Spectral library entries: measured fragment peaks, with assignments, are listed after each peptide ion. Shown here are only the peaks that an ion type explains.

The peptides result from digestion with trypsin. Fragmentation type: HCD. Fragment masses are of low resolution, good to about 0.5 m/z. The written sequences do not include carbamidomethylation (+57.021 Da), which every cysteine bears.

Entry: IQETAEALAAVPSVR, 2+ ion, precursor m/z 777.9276
mz=1313.94, height=62, ion=y13
mz=1185.98, height=33, ion=y12 13C
mz=1184.89, height=38, ion=y12
mz=1065.75, height=32, ion=y11-H2O
mz=1012.79, height=100, ion=y10
mz=884.87, height=20, ion=y9 13C
mz=883.73, height=77, ion=y9
mz=812.74, height=33, ion=y8
mz=699.57, height=57, ion=y7
mz=628.51, height=37, ion=y6
mz=557.45, height=55, ion=y5
mz=526.45, height=36, ion=b5-NH3
mz=458.30, height=89, ion=y4
mz=440.35, height=25, ion=y4-H2O
mz=354.18, height=18, ion=b3-NH3
mz=242.24, height=24, ion=b2
Match probability: 0.99

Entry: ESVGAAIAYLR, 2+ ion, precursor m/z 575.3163
mz=933.78, height=19, ion=y9
mz=835.54, height=48, ion=y8 13C
mz=834.61, height=100, ion=y8
mz=777.52, height=32, ion=y7
mz=706.60, height=90, ion=y6
mz=636.62, height=21, ion=y5 13C
mz=635.53, height=82, ion=y5
mz=522.43, height=69, ion=y4
mz=497.38, height=30, ion=b6-H2O
mz=373.23, height=35, ion=b4
mz=298.16, height=18, ion=b3-H2O
mz=199.24, height=27, ion=b2-H2O
mz=175.18, height=27, ion=y1
mz=136.11, height=25, ion=imm(Y)
Match probability: 0.99

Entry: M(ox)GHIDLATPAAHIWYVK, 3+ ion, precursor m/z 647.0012
mz=1084.73, height=100, ion=y9
mz=916.65, height=51, ion=y7
mz=855.45, height=53, ion=b8
mz=754.35, height=60, ion=b7
mz=743.39, height=60, ion=y13^2
mz=708.52, height=98, ion=y5
mz=683.49, height=75, ion=b6
mz=616.68, height=51, ion=b12^2
mz=595.40, height=87, ion=y4
mz=570.33, height=65, ion=b5
mz=542.77, height=52, ion=y9^2
mz=512.34, height=64, ion=b10^2
mz=246.25, height=71, ion=y2
Match probability: 0.99

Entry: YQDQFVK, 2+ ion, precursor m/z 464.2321
mz=765.57, height=7, ion=y6 13C
mz=764.52, height=43, ion=y6
mz=748.44, height=11, ion=y6-NH3 13C
mz=747.50, height=65, ion=y6-NH3
mz=746.47, height=6, ion=y6-H2O
mz=637.39, height=9, ion=y5 13C
mz=636.45, height=100, ion=y5
mz=535.27, height=10, ion=b4
mz=521.40, height=14, ion=y4
mz=393.39, height=26, ion=y3
mz=390.30, height=6, ion=b3-NH3
mz=292.28, height=20, ion=b2
mz=275.20, height=17, ion=b2-NH3
mz=246.24, height=26, ion=y2
mz=147.12, height=71, ion=y1
mz=129.22, height=48, ion=y1-H2O
mz=120.16, height=13, ion=imm(F)
Match probability: 0.99

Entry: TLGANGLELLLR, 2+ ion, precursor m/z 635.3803
mz=1056.75, height=24, ion=y10 13C
mz=1055.80, height=67, ion=y10
mz=927.70, height=41, ion=y8
mz=813.64, height=23, ion=y7
mz=643.51, height=14, ion=y5
mz=514.51, height=22, ion=y4
mz=407.36, height=23, ion=y7^2
mz=401.32, height=13, ion=y3
mz=315.30, height=13, ion=a4
mz=272.25, height=18, ion=b3
mz=215.14, height=31, ion=b2
mz=187.18, height=100, ion=a2
Match probability: 0.99